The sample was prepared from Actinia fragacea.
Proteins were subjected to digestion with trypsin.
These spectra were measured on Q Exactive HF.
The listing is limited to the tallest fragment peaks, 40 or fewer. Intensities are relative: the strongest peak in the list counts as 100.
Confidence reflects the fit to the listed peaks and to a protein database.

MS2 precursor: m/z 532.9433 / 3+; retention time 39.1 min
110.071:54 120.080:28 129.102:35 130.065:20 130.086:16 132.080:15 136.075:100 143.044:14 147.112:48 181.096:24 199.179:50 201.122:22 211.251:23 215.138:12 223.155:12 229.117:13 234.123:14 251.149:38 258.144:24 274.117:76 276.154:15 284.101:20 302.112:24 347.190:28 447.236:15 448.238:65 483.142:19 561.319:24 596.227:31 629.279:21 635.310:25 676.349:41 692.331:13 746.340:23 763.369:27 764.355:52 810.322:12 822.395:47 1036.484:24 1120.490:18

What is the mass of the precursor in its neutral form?
Take the m/z, subtract 1.00728, multiply what remains by 3, and you get 1595.808 Da.

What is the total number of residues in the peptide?
14 residues long.

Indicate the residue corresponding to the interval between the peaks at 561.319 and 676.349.
The two peaks differ by 115.030; this matches aspartate (D), residue mass 115.027.

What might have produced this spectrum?
LILHDDDVDITAEK [secure]

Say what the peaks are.
mz,ion
448.238,y4
110.071,imm(H)
199.179,a2
147.112,y1
822.395,b7
676.349,y6
251.149,internal-LH
129.102,y1-H2O
347.190,y3
561.319,y5
258.144,y2-H2O
1036.484,b9
201.122,internal-DI-CO
629.279,y11++
483.142,internal-HDDD
1120.490,y10
130.086,y1-NH3
276.154,y2
229.117,internal-DI
215.138,internal-IT
223.155,internal-LH-CO

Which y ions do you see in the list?
y1, y2, y3, y4, y5, y6, y10 and y11.

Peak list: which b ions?
b7 and b9.

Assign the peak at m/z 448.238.
mz=448.238; ion=y4; description=the last 4 residues (TAEK), charge 1+